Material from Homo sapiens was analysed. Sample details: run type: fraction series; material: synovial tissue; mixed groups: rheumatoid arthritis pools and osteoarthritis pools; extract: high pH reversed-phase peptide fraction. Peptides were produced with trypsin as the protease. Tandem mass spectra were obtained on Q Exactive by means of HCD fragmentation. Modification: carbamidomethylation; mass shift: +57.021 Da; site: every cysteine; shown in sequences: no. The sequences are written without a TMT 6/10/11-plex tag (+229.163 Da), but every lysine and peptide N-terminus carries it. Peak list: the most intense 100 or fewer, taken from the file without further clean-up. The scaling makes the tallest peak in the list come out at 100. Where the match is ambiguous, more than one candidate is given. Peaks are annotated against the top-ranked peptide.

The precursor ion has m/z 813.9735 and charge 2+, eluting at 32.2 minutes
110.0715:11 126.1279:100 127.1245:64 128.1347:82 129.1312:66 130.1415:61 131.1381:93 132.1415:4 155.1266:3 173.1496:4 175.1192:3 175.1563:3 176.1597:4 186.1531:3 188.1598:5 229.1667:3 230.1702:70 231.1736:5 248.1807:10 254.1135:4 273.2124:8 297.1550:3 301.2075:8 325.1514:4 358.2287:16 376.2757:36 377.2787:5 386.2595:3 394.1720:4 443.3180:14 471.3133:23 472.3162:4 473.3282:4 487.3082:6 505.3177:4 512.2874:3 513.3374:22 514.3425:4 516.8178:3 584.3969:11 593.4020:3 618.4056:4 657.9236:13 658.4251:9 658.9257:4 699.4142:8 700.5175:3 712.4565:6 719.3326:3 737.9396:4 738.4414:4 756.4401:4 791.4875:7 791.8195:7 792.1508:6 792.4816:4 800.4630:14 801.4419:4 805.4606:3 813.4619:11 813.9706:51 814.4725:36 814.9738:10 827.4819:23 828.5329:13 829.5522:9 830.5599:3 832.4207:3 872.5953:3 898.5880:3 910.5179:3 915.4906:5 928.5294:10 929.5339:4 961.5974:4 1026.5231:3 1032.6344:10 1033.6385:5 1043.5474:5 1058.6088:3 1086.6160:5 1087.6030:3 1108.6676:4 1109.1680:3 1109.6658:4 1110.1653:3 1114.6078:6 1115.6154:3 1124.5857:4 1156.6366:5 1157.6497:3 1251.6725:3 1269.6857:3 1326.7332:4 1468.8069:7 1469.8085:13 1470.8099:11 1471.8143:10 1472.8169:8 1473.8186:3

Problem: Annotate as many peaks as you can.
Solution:
126.1279	reporter
131.1381	reporter
128.1347	reporter
230.1702	intact tag
129.1312	reporter
127.1245	reporter
130.1415	reporter
813.9706	precursor(2+)
376.2757	y1
814.4725	precursor(2+) M+1
471.3133	b3
827.4819	b6
513.3374	y2
358.2287	b2
800.4630	y4
443.3180	a3
584.3969	b4
110.0715	immonium H
814.9738	precursor(2+) M+2
928.5294	b7
301.2075	b1
699.4142	y3
273.2124	a1
712.4565	b5
1114.6078	b8
915.4906	y5
231.1736	intact tag M+1
1043.5474	y6
1156.6366	y7
377.2787	y1 M+1
1086.6160	a8
472.3162	b3 M+1
514.3425	y2 M+1
929.5339	b7 M+1
132.1415	reporter M+1
1326.7332	y9
1251.6725	b9
805.4606	precursor-17(2+)
1115.6154	b8 M+1
1157.6497	y7 M+1
1026.5231	y6-17
910.5179	b7-18

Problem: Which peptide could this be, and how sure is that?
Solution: AGIIQDTWHK
Match confidence: very strong, 99%

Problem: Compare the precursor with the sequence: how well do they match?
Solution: A theoretical m/z of 813.9720 puts the error at +1.8 ppm.

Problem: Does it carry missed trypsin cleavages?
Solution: Zero.

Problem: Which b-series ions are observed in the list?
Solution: b1, b2, b3, b4, b5, b6, b7, b8 and b9.

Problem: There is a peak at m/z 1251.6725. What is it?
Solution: The identity of the m/z 1251.6725 peak is b9: the first 9 residues (AGIIQDTWH), charge 1+.